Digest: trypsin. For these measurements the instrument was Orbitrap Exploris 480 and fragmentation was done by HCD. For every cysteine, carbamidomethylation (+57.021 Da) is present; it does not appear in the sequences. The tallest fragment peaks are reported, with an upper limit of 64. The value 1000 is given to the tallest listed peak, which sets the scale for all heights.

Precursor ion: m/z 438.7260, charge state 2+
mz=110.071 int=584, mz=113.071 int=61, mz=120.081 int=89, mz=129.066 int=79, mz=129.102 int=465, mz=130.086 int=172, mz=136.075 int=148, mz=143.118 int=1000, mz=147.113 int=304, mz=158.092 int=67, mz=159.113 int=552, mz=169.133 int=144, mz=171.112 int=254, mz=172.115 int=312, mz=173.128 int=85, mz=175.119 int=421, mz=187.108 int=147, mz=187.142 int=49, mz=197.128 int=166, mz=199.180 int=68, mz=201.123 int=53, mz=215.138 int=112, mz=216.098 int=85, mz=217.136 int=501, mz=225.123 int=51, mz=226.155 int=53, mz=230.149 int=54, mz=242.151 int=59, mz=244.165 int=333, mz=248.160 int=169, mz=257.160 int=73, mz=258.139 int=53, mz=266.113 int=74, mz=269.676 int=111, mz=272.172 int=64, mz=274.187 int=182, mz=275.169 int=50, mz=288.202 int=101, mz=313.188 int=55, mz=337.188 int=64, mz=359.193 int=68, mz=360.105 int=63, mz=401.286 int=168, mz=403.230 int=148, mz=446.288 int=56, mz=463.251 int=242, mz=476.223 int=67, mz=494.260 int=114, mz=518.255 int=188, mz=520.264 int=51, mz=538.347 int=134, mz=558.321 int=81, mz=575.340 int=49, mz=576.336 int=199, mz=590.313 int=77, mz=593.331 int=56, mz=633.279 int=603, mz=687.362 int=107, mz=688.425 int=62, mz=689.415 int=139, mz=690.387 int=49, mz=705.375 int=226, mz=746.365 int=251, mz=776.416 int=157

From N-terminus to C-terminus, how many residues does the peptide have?
A total of 8 residues.

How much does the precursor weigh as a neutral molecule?
Mass (neutral) 875.437 Da, computed as (m/z − 1.00728) × 2.

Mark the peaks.
y1 +K 147.11, y2 +P 244.17, y4 +SY 494.26, y5 +V 593.33, y6 +P 690.39, b6 633.28, y1-H2O 129.10, y1-NH3 130.09, y2-H2O 226.16, b3-H2O 266.11, immonium Y 136.08

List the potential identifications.
EGPVSYPK (99%)